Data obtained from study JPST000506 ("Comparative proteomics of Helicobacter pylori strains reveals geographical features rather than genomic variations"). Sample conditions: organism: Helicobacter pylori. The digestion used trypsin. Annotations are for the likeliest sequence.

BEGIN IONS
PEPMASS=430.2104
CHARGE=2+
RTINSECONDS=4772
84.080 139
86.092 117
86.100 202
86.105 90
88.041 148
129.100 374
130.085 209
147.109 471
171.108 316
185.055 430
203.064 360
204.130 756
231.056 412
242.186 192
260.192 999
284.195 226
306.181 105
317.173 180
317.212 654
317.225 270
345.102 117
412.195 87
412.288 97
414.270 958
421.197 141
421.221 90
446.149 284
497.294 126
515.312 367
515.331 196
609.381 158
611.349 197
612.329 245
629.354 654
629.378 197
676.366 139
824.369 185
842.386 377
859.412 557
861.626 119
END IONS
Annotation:
y1+ +K: 147.109
y2+ +G: 204.130
y3+ +I: 317.212
y4+ +P: 414.270
y5+ +T: 515.312
y6+ +N: 629.354
b2+ +DD: 231.056
b3+ +N: 345.102
b4+ +T: 446.149
y1-H2O+: 129.100
y1-NH3+: 130.085
y5-H2O+: 497.294
y6-H2O+: 611.349
y6-NH3+: 612.329
y6-H2O++: 306.181
a1+: 88.041
a2+: 203.064
prec-H2O++: 421.197
prec+: 859.412
imm. K-NH3: 84.080
Leading candidate: DDNTPIGK, near certain
Modifications: none; Mass error: -2.4 ppm; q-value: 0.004; Residues whose order the peaks leave open: none